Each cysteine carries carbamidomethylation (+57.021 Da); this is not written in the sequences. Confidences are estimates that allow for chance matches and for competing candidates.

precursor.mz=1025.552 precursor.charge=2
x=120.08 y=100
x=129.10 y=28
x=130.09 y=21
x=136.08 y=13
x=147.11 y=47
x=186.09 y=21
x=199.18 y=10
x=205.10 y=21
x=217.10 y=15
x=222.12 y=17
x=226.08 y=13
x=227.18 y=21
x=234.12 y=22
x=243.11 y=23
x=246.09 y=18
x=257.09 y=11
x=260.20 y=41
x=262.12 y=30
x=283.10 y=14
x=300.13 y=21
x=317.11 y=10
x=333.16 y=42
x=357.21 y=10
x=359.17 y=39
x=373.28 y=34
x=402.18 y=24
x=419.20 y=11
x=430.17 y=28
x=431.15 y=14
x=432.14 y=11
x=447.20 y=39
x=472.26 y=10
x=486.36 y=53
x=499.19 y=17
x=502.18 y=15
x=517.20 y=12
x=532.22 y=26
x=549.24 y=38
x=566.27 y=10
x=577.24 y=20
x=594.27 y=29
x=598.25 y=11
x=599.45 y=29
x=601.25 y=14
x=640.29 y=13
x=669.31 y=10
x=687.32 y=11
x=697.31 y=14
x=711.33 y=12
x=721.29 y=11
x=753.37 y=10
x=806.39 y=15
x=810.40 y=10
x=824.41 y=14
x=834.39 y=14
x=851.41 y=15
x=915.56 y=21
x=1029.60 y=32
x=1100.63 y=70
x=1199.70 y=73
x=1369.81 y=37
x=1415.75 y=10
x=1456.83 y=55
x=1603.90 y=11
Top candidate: FGQNFSGIVANSNDILLLK
Posterior probability: 99%
Other candidates: none found
Molecular formula: C93H148N24O28 | Monoisotopic mass: 2049.0895 Da | Intensity explained: 69% | Backbone bonds with an ion: 14 of 18 | Protein match: Double-strand break repair protein (LOC118263515, A0A2H1WIB5) | Protein positions: 378-396 | Organism: Spodoptera frugiperda | Measured neutral mass: 2049.089 Da | Order not shown by the fragments: F1-G2, G7-I8, S12-D14
Fragment ions:
| m/z | ion |
|---|---|
| 147.11 | y1 +K |
| 260.20 | y2 +L |
| 373.28 | y3 +L |
| 486.36 | y4 +L |
| 599.45 | y5 +I |
| 915.56 | y8 +SND |
| 1029.60 | y9 +N |
| 1100.63 | y10 +A |
| 1199.70 | y11 +V |
| 1369.81 | y13 +GI |
| 1456.83 | y14 +S |
| 1603.90 | y15 +F |
| 205.10 | b2 +FG |
| 333.16 | b3 +Q |
| 447.20 | b4 +N |
| 594.27 | b5 +F |
| 851.41 | b8 +SGI |
| 129.10 | y1-18 |
| 130.09 | y1-17 |
| 430.17 | b4-17 |
| 577.24 | b5-17 |
| 721.29 | b7-17 |
| 419.20 | a4 |
| 566.27 | a5 |
| 186.09 | internal-GQ |
| 199.18 | internal-IL-28 |
| 227.18 | internal-IL |
| 234.12 | internal-NF-28 |
| 243.11 | internal-QN |
| 262.12 | internal-NF |
| 300.13 | internal-GQN |
| 317.11 | internal-SND |
| 357.21 | internal-SGIV |
| 120.08 | F immonium |

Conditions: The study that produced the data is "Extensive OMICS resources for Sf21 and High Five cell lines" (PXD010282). Species in the dataset: Spodoptera frugiperda and Trichoplusia ni. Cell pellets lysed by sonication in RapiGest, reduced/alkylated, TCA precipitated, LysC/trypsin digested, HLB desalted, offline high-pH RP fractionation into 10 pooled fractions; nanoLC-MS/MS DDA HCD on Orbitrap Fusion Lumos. Experimental condition: strain: Sf21; material: cells; extract: tryptic peptides, high pH reversed-phase prefractionated; method: MaxQuant Andromeda peak list, HCD FTMS. The enzyme used for digestion was trypsin. Fragment m/z values are singly charged equivalents where a charge could be assigned, and as recorded otherwise.